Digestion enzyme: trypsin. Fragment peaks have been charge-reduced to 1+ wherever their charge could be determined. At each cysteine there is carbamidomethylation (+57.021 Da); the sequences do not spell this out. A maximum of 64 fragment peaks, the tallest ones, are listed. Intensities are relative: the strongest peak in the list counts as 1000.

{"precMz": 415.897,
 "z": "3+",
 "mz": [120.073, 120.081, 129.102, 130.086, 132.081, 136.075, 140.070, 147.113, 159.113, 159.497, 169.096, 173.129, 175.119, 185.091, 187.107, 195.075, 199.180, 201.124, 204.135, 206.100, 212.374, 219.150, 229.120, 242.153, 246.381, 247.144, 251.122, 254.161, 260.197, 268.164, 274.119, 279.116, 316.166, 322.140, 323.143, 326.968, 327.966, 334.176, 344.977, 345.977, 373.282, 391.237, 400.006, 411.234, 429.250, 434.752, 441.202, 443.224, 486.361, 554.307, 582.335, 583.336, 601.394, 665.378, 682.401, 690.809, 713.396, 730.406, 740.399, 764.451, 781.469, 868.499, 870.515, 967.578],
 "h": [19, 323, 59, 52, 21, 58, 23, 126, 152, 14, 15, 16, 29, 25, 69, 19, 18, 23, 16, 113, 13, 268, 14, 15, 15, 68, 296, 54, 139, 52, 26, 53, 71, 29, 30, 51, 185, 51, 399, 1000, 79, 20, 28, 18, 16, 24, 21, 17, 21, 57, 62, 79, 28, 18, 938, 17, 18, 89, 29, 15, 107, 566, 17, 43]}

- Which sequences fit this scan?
  * MFVSVPRPQGK (99%)

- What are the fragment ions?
  682.401 is y6, 868.499 is y8, 120.081 is immonium F, 251.122 is a2, 219.150 is internal FV-CO, 147.113 is y1, 781.469 is y7, 316.166 is internal FVS-H2O, 187.107 is y2-NH3, 247.144 is internal FV, 129.102 is y1-H2O, 254.161 is internal PR, 279.116 is b2, 130.086 is y1-NH3, 334.176 is internal FVS, 967.578 is y9, 434.752 is y8 2+, 391.237 is y7 2+, 411.234 is y4-H2O, 665.378 is y6-NH3, 429.250 is y4, 204.135 is y2, 764.451 is y7-NH3